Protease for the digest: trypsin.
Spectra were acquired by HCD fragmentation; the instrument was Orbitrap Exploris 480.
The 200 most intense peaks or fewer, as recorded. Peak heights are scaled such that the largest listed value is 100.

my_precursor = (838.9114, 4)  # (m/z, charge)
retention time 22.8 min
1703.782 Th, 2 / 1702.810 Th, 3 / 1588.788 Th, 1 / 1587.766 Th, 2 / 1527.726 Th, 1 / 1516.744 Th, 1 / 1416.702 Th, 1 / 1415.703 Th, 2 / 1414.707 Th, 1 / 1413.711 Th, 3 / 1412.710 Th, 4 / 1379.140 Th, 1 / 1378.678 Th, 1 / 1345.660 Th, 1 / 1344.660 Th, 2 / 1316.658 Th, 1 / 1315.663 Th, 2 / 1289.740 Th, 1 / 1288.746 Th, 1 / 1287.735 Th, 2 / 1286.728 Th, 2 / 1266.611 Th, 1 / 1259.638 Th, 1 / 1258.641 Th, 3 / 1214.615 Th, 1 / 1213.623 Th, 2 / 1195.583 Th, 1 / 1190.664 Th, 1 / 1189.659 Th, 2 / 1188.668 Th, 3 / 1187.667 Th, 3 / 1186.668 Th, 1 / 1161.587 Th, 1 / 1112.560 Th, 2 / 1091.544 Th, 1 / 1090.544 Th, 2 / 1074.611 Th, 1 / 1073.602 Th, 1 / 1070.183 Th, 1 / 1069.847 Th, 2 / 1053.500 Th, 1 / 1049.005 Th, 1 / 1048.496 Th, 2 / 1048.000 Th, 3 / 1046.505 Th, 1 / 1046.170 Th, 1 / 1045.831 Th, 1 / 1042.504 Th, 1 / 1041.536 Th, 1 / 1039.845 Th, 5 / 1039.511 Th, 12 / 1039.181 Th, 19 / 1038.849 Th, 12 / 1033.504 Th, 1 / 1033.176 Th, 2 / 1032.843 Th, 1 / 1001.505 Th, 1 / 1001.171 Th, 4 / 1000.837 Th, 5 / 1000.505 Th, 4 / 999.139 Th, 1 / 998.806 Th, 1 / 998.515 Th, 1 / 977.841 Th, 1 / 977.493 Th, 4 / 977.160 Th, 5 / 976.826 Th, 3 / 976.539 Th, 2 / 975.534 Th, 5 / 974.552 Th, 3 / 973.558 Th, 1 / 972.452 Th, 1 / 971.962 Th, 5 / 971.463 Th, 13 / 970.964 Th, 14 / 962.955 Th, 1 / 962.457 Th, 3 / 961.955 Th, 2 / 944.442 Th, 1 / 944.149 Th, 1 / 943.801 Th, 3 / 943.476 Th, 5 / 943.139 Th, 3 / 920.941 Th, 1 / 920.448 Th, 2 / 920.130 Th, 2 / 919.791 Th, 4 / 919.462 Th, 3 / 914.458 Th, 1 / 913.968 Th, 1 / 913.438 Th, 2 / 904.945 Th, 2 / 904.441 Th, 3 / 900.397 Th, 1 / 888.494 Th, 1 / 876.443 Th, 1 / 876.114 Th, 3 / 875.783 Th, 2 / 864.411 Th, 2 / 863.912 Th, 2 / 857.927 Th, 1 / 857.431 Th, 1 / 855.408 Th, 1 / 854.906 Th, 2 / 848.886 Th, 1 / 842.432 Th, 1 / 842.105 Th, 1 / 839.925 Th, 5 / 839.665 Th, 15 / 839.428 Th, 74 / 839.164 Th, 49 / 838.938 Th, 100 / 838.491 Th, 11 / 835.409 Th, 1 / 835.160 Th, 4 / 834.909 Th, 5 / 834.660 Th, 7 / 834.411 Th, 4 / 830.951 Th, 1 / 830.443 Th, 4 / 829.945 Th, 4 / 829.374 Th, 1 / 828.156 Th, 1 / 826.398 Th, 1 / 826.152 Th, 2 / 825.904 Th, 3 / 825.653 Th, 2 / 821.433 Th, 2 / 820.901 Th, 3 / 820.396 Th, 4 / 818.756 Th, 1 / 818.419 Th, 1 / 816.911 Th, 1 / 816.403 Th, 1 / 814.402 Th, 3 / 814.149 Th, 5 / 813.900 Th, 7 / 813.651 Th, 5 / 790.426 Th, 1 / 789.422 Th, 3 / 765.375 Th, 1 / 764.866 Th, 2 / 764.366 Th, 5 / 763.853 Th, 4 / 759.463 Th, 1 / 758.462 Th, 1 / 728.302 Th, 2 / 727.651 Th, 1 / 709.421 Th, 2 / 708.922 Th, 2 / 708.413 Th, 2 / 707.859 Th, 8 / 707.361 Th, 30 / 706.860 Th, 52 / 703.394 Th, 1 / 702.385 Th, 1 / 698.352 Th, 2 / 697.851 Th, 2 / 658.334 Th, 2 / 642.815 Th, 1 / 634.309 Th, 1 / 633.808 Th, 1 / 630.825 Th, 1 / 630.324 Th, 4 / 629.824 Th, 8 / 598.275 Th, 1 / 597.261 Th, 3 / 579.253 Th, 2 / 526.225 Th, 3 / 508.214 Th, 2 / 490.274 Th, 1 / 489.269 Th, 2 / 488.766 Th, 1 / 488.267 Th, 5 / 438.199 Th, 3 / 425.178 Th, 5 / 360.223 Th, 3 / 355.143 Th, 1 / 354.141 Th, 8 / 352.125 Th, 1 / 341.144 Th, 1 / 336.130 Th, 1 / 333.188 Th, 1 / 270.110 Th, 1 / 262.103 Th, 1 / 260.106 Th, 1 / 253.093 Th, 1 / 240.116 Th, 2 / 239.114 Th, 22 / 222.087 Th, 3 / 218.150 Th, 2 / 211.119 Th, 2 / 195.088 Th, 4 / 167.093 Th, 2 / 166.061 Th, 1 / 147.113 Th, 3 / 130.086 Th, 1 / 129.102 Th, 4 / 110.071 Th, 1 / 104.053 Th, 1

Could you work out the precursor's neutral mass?
Computed: 3351.616 Da. Method: (m/z − 1.00728) × 4.

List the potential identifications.
1. THDATAMTAAERGVNISVDPGPADSVSARDAAAK, 99%

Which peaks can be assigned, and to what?
104.053 M immonium | 110.071 H immonium | 129.102 y1-H2O+ | 130.086 y1-NH3+ | 147.113 y1+ | 211.119 y6+++ | 218.150 y2+ | 239.114 b2+ | 240.116 b2+ M+1 | 253.093 internal HD | 270.110 internal DPG | 336.130 b3-H2O+ | 341.144 internal GPAD | 354.141 b3+ | 355.143 b3+ M+1 | 360.223 y4+ | 425.178 b4+ | 438.199 internal PGPAD | 488.267 y10++ | 488.766 y10++ M+1 | 508.214 b5-H2O+ | 526.225 b5+ | 579.253 b6-H2O+ | 597.261 b6+ | 629.824 y13++ | 630.324 y13++ M+1 | 630.825 y13++ M+2 | 658.334 y14++ | 697.851 y15-H2O++ | 698.352 y15-H2O++ M+1 | 702.385 y7+ | 703.394 y7+ M+1 | 706.860 y15++ | 707.361 y15++ M+1 | 707.859 y15++ M+2 | 728.302 b7+ | 763.853 b15++ | 764.366 y16++ | 764.866 y16++ M+1 | 765.375 y16++ M+2 | 789.422 y8+ | 790.426 y8+ M+1 | 813.651 y33++++ | 813.900 y17++ | 814.402 y17++ M+1 | 818.419 y25+++ | 818.756 y25+++ M+1 | 820.396 b16++ | 820.901 b16++ M+1 | 834.411 prec-H2O++++ | 834.660 prec-NH3++++ | 834.909 prec-NH3++++ M+1 | 835.160 prec-NH3++++ M+2 | 835.409 prec-NH3++++ M+3 | 842.105 y26+++ | 842.432 y26+++ M+1 | 854.906 b17-H2O++ | 855.408 b17-H2O++ M+1 | 857.431 y18++ | 857.927 y18++ M+1 | 863.912 b17++ | 864.411 b17++ M+1 | 875.783 y27+++ | 876.114 y27+++ M+1 | 876.443 y27+++ M+2 | 888.494 y9+ | 900.397 b9+ | 904.441 b18-H2O++ | 904.945 b18-H2O++ M+1 | 913.438 b18++ | 913.968 y19++ | 919.462 y28+++ | 919.791 y28+++ M+1 | 920.130 y28+++ M+2 | 943.139 y29+++ | 943.476 y29+++ M+1 | 961.955 b19-H2O++ | 962.457 b19-NH3++ | 962.955 b19-NH3++ M+1 | 970.964 b19++ | 971.463 b19++ M+1 | 971.962 b19++ M+2 | 975.534 y10+ | 976.539 y10+ M+1 | 976.826 y30+++ | 977.160 y30+++ M+1 | 977.493 y30+++ M+2 | 1000.505 y31+++ | 1000.837 y31+++ M+1 | 1001.171 y31+++ M+2 | 1001.505 y31+++ M+3 | 1038.849 y32+++ | 1039.181 y32+++ M+1 | 1039.511 y32+++ M+2 | 1039.845 y32+++ M+3 | 1045.831 b32+++ | 1046.170 b32+++ M+1 | 1046.505 b32+++ M+2 | 1048.000 b21++ | 1048.496 b21++ M+1 | 1049.005 b21++ M+2 | 1090.544 y11+ | 1091.544 y11+ M+1 | 1161.587 y12+ | 1258.641 y13+ | 1259.638 y13+ M+1 | 1315.663 y14+ | 1316.658 y14+ M+1 | 1378.678 y28++ | 1412.710 y15+ | 1413.711 y15+ M+1 | 1414.707 y15+ M+2 | 1415.703 y15+ M+3 | 1527.726 y16+